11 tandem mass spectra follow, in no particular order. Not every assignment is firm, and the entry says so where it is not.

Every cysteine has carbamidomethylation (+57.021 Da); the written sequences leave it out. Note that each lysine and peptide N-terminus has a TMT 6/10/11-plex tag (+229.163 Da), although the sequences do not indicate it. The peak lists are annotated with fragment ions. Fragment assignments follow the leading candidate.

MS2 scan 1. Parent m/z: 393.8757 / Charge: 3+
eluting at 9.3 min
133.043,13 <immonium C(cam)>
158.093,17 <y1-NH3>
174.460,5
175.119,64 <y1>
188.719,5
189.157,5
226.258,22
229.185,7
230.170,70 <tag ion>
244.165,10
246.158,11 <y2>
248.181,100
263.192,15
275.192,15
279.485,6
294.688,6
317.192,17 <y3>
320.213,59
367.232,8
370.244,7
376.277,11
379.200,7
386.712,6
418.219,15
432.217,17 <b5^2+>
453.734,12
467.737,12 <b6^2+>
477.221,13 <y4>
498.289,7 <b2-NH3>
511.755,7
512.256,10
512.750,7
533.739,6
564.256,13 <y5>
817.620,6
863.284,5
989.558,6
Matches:
#1 RETSCAAR [strong]
Modifications: only the fixed ones | Monoisotopic mass: 1178.6029 Da | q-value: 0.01

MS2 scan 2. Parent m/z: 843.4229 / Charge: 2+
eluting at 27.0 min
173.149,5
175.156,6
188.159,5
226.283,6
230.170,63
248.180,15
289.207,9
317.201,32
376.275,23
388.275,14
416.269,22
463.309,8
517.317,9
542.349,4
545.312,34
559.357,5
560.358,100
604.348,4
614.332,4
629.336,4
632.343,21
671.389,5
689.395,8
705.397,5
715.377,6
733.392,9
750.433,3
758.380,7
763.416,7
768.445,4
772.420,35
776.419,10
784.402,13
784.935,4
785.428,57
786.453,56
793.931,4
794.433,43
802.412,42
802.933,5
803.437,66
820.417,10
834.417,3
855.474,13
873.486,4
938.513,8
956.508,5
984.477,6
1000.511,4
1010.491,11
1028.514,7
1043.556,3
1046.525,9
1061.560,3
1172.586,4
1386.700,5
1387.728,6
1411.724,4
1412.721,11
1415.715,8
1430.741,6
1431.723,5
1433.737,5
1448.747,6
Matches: not identified

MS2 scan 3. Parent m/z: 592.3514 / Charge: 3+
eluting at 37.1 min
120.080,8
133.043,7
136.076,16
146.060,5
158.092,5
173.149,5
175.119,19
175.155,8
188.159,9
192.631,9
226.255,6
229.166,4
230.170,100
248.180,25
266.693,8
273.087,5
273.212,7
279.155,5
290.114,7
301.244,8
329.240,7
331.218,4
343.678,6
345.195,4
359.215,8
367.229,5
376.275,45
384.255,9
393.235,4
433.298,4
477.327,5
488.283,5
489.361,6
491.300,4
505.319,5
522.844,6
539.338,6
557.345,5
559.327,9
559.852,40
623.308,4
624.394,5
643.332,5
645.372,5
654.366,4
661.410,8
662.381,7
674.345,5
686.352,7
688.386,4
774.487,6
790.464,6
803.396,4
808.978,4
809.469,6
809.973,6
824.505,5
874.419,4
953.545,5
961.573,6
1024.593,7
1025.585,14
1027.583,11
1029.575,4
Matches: no confident match

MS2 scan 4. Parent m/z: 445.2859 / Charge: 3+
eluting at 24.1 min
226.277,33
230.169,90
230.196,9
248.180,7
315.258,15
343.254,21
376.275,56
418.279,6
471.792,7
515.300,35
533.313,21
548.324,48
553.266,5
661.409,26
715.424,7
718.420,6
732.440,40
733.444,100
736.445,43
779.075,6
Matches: no peptide assigned

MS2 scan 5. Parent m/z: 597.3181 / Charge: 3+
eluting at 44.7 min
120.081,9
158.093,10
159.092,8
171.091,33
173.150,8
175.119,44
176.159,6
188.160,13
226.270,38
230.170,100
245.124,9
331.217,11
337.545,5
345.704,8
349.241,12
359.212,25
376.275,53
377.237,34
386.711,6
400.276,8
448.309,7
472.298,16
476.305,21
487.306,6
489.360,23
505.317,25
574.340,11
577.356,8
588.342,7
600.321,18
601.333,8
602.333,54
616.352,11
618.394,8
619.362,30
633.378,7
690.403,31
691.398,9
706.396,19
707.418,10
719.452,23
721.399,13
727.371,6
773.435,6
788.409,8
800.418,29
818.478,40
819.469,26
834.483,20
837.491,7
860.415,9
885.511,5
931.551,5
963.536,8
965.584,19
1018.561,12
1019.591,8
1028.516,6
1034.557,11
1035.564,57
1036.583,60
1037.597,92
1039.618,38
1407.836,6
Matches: unidentified

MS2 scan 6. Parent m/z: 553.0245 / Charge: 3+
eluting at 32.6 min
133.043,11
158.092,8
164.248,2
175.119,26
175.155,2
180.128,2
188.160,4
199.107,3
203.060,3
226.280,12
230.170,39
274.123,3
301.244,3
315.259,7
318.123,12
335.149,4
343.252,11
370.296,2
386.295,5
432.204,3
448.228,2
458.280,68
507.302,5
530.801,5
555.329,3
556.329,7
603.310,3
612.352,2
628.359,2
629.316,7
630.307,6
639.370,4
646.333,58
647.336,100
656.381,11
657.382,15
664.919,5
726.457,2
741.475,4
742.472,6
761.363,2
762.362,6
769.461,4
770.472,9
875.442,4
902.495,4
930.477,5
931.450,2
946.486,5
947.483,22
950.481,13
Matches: no confident match

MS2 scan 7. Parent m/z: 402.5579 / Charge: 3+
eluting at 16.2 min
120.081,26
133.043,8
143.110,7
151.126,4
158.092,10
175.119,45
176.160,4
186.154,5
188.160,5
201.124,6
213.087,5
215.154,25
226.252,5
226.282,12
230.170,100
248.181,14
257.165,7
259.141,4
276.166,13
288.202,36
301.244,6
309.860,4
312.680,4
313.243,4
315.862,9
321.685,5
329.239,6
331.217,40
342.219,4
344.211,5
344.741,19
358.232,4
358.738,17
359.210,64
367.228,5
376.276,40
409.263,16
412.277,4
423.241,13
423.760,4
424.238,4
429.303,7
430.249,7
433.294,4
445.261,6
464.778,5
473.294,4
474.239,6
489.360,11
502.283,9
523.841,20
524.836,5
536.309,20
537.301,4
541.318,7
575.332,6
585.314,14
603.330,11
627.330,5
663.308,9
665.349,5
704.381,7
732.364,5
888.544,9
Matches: unassigned

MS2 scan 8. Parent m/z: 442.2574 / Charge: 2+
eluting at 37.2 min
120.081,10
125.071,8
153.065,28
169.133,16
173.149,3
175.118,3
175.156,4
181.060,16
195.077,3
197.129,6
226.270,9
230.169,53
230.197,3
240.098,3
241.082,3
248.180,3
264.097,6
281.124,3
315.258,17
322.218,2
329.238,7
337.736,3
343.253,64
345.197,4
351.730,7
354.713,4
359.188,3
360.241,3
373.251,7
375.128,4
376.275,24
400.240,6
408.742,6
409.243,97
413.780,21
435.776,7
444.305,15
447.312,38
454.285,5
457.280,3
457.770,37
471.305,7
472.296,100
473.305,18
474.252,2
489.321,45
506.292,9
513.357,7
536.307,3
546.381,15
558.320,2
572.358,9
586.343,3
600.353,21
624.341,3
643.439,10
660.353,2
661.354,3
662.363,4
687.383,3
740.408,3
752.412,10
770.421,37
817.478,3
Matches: none found

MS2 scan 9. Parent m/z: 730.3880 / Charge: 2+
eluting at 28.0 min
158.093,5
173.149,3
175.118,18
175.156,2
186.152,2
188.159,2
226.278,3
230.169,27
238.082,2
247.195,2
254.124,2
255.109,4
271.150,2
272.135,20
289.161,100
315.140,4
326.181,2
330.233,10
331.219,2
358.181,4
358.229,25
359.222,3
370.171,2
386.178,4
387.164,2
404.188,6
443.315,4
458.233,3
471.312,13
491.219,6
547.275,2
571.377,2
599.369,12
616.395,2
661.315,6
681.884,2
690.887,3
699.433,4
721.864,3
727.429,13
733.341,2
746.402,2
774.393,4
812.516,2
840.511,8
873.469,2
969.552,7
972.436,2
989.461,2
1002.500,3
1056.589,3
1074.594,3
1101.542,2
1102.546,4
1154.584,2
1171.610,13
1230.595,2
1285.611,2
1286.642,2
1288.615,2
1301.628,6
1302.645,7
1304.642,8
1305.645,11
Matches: no reliable match

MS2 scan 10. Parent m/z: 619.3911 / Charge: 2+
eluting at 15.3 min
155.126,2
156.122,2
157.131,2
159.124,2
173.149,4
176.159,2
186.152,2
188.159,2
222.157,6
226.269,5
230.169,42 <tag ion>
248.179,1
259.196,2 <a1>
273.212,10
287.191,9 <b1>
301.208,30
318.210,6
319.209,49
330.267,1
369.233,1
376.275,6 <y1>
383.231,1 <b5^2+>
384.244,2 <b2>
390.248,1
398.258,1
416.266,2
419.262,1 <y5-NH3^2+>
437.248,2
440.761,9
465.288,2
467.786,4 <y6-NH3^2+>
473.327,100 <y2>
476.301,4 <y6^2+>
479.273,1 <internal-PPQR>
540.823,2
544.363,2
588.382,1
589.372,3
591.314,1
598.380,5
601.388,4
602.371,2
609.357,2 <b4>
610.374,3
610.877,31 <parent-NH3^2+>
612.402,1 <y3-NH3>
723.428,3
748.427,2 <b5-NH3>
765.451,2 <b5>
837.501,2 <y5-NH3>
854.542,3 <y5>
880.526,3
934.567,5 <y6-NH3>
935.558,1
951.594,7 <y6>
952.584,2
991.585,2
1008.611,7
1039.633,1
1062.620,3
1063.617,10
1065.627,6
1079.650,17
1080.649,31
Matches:
#1 GPPQRPK [weak]

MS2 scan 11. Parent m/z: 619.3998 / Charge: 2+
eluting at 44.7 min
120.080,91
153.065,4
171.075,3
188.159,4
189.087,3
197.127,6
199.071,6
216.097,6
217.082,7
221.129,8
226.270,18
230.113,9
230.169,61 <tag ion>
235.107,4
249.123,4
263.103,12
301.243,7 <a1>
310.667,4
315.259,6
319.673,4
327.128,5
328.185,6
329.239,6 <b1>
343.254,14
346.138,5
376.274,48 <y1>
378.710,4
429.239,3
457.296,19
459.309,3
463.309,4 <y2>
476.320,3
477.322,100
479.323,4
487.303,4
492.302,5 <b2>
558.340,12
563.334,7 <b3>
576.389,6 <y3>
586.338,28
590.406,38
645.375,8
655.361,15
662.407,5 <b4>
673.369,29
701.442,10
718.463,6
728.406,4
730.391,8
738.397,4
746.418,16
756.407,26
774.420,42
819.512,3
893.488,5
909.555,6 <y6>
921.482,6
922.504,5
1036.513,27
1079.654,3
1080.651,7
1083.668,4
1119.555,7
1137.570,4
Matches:
#1 VYAVLSK [moderate]

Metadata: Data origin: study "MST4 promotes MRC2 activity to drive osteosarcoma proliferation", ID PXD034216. Source species: Homo sapiens. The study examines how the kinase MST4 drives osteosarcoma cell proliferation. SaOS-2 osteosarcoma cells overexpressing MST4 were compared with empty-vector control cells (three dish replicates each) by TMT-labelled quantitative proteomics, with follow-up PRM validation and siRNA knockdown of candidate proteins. Sample conditions: strain: SaOS-2; material: osteosarcoma cells; tmt mix: MST4 overexpression and empty vector control, three replicates each. The digest was prepared with trypsin. MS instrument: Orbitrap Fusion | fragmentation: HCD.